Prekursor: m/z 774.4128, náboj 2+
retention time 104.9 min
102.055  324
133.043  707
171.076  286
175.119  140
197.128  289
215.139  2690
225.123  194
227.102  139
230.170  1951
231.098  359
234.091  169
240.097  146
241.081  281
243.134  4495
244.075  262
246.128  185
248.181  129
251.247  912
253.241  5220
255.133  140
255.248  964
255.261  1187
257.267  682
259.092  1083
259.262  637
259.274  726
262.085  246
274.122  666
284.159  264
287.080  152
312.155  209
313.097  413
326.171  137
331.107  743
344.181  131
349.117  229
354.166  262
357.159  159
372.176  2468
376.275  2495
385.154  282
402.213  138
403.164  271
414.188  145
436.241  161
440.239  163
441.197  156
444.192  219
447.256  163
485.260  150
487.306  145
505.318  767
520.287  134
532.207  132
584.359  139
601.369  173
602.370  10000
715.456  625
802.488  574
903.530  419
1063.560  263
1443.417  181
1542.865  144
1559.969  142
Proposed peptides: {"IEELC[Carbamidomethyl]TSIPEK[TMT6plex]": "almost certain"}
Modified residues: carbamidomethylation on C5 and a TMT 6/10/11-plex tag on K11
Formula: C64[13C]4H115N14[15N]O23S
Theoretical neutral mass: 1546.8116 Da
Explained intensity: 70%
Backbone bonds with an ion: 9 of 10
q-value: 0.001
Fragment annotation: 102.055 = Imm-E, 133.043 = Imm-C(cam), 215.139 = a2, 225.123 = b2-H2O, 227.102 = PE internal, 230.170 = tag ion, 231.098 = EE-CO internal, 234.091 = C[Carbamidomethyl]T-CO internal, 241.081 = EE-H2O internal, 243.134 = b2, 244.075 = C[Carbamidomethyl]T-H2O internal, 246.128 = LC[Carbamidomethyl]-CO internal, 259.092 = EE internal, 262.085 = C[Carbamidomethyl]T internal, 274.122 = LC[Carbamidomethyl] internal, 331.107 = C[Carbamidomethyl]TS-H2O internal, 344.181 = a3, 349.117 = C[Carbamidomethyl]TS internal, 354.166 = b3-H2O, 372.176 = b3, 376.275 = y1, 385.154 = ELC[Carbamidomethyl]-H2O internal, 403.164 = ELC[Carbamidomethyl] internal, 485.260 = b4, 487.306 = y2-H2O, 505.318 = y2, 532.207 = EELC[Carbamidomethyl] internal, 584.359 = y3-H2O, 602.370 = y3, 715.456 = y4, 802.488 = y5, 903.530 = y6, 1063.560 = y7

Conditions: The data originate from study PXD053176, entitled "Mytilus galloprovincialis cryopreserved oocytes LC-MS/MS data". The sample is from Mytilus galloprovincialis. Sample details: material: oocytes; multiplexed conditions: seawater control, DMSO 1.5 M, ethylene glycol 1.5 M, each cryoprotectant with flash freezing or monitored slow freezing; fraction: 1. Digest: trypsin. The instrument was LTQ Orbitrap Elite.